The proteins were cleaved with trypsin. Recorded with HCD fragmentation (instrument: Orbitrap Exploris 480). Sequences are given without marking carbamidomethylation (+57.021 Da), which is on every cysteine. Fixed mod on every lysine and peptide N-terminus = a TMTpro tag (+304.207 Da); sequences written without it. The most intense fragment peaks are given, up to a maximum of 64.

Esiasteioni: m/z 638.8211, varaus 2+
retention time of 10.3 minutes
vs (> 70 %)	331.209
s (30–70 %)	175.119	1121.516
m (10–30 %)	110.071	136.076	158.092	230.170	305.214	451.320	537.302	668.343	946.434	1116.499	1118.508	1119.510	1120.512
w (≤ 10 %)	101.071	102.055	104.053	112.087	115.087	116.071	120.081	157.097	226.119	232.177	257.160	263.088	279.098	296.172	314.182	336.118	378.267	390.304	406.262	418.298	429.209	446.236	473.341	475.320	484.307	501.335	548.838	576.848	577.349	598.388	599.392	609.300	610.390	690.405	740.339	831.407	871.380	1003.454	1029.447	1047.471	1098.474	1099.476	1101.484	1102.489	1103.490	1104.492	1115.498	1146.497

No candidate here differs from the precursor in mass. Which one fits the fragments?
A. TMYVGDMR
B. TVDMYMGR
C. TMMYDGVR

Option C. b and y ion matches: 5 for A, 3 for B and 12 for C.

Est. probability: 0.99
Assigned peaks: y_1 = 175.119, y_3 = 331.209, y_4 = 446.236, y_5 = 609.300, y_6 = 740.339, y_7 = 871.380, b_1 = 406.262, b_2 = 537.302, b_3 = 668.343, b_4 = 831.407, b_5 = 946.434, b_6 = 1003.454, y_1-NH3 = 158.092, y_2-NH3 = 257.160, y_3-NH3 = 314.182, y_4-NH3 = 429.209, a_1 = 378.267, int(GV) = 157.097, int(MM) = 263.088, int(YD) = 279.098, int(YDG) = 336.118, immonium M = 104.053, immonium R-NH3 = 112.087, immonium Y = 136.076, whole tag = 305.214